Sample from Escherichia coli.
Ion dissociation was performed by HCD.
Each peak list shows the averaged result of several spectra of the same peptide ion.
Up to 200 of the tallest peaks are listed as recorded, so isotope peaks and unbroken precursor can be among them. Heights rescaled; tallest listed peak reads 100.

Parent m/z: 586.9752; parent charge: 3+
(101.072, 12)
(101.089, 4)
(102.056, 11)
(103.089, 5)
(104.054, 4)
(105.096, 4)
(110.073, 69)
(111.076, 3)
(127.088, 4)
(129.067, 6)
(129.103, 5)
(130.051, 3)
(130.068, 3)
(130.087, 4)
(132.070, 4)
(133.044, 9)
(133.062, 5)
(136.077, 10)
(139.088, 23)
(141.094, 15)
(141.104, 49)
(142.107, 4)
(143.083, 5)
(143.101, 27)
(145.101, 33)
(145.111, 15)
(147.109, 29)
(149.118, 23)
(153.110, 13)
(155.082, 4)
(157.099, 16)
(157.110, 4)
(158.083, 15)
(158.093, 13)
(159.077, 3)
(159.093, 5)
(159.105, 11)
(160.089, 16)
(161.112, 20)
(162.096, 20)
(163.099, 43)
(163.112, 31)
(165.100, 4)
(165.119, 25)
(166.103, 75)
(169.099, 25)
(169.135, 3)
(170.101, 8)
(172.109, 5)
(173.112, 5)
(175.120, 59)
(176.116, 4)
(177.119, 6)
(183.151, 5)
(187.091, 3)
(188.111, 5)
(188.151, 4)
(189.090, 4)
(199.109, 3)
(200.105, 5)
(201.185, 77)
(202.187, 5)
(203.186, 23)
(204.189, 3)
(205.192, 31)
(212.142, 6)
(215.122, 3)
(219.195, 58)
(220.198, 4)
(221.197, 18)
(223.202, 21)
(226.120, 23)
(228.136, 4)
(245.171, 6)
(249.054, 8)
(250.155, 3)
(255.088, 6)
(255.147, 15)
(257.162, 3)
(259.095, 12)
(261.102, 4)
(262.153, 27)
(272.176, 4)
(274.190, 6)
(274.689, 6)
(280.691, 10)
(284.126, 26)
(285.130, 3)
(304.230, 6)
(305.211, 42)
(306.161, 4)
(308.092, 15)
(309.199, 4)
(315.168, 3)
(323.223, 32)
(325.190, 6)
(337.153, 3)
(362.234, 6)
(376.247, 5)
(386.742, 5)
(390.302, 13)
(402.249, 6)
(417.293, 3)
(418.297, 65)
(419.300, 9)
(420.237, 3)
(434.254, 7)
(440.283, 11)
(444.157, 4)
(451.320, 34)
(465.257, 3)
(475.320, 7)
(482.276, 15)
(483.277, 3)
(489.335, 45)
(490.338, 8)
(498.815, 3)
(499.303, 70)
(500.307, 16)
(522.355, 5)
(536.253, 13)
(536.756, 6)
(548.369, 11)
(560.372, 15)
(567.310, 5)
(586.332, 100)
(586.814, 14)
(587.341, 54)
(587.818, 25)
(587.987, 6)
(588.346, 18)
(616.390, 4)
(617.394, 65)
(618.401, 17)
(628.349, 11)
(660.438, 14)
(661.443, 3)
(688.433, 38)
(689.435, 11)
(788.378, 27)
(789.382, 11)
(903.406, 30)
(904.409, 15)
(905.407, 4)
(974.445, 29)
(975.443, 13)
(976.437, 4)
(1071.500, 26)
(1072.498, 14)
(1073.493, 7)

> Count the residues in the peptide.
14 residues.

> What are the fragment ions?
imm(Q) at 101.072, imm(E) at 102.056, imm(C(cam)) at 133.044, y(1)-H2O at 157.110, y(1)-NH3 at 158.093, y(1) at 175.120, int. AAG at 200.105, int. GAP at 226.120, y(4)++ at 250.155, y(2)-NH3 at 257.162, y(2) at 274.190, int. PAD at 284.126, int. PAD isotope at 285.130, cleaved tag at 305.211, y(5)-NH3++ at 306.161, int. PQV at 325.190, a(1) at 390.302, y(3) at 402.249, b(1) at 418.297, b(1) isotope at 419.300, int. PADC[+57.0215] at 444.157, y(4)-NH3 at 482.276, y(4)-NH3 isotope at 483.277, b(2) at 489.335, b(2) isotope at 490.338, y(4) at 499.303, y(4) isotope at 500.307, y(9)++ at 536.253, y(9)++ isotope at 536.756, b(3) at 560.372, b(4) at 617.394, b(4) isotope at 618.401, y(5) at 628.349, a(5) at 660.438, a(5) isotope at 661.443, b(5) at 688.433, b(5) isotope at 689.435, y(6) at 788.378, y(6) isotope at 789.382, y(7) at 903.406, y(7) isotope at 904.409, y(7) 2nd isotope at 905.407, y(8) at 974.445, y(8) isotope at 975.443, y(8) 2nd isotope at 976.437, y(9) at 1071.500, y(9) isotope at 1072.498, y(9) 2nd isotope at 1073.493

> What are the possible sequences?
[+304.2054]-IAAGAPADC[+57.0215]EPQVR, secure, 99%

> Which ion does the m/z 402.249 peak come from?
The peak at m/z 402.249 belongs to y(3), i.e. the last 3 residues (QVR), charge 1+.

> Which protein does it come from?
Arginine--tRNA ligase (argS, P11875), residues 16 to 29.